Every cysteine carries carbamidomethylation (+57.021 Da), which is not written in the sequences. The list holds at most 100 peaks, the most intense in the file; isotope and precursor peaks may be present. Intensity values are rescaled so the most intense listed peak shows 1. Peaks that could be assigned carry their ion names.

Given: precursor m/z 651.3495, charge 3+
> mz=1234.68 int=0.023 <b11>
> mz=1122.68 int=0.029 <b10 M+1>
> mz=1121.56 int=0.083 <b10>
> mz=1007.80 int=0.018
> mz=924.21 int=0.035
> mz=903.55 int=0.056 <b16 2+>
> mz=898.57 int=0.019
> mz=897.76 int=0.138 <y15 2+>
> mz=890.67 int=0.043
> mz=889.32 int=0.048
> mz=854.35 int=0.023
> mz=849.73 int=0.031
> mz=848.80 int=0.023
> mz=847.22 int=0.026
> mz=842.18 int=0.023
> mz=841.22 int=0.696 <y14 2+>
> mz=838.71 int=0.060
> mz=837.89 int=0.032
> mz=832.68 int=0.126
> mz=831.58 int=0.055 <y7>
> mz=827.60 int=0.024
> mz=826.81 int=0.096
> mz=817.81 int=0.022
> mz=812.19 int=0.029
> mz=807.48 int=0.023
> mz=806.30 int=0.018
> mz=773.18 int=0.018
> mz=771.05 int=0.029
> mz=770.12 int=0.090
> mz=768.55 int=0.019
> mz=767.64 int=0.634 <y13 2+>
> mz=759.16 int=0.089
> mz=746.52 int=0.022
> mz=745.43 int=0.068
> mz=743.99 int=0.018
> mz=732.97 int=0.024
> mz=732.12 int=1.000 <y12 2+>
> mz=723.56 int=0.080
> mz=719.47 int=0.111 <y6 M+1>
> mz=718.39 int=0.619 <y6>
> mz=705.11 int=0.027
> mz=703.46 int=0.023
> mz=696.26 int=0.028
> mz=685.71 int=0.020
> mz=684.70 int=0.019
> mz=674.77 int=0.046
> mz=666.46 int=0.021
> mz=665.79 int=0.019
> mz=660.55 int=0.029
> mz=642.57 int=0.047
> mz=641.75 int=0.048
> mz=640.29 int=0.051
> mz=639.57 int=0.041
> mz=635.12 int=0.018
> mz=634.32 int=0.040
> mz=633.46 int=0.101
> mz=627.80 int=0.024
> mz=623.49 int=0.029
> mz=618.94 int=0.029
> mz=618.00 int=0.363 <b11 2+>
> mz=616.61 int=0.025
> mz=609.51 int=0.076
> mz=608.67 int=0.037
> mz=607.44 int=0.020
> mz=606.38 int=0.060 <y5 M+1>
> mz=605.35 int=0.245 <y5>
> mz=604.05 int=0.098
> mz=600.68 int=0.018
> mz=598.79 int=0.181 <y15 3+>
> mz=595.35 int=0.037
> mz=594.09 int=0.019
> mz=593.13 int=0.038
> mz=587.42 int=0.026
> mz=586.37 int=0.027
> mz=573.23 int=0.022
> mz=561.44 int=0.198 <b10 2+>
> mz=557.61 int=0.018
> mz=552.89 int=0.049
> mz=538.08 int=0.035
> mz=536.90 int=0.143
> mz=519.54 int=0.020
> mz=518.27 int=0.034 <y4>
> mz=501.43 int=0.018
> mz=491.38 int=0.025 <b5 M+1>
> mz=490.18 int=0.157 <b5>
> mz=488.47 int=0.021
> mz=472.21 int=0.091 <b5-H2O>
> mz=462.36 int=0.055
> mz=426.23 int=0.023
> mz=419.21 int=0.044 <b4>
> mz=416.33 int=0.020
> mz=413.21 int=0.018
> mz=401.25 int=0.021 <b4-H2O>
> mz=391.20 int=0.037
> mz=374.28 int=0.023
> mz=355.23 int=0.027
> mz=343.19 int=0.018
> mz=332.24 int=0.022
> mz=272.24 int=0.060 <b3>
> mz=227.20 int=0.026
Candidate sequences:
* SALFAPEKYNIISEIEK, high, 99%
Error: -1.8 ppm
Explained intensity: 63%
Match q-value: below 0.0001
Organism: Staphylococcus aureus
Observed mass: 1951.027 Da
Residues the ladder does not order: S1-A2, P6-N10, E14-E16

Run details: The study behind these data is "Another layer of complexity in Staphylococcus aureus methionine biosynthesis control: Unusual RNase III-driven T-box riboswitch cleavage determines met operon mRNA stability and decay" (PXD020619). Source species: Staphylococcus aureus subsp. aureus str. Newman. Recorded for this sample: strain: Newman; material: cells; medium: chemically defined medium without methionine; treatment: methionine addition after methionine deprivation; dose: 10 mM methionine; time: 240 min after methionine addition; method: Orbitrap Elite, label-free. The proteins had been digested by trypsin. Note that fragmentation was by CID. Fragment masses are of low resolution, good to about 0.5 m/z.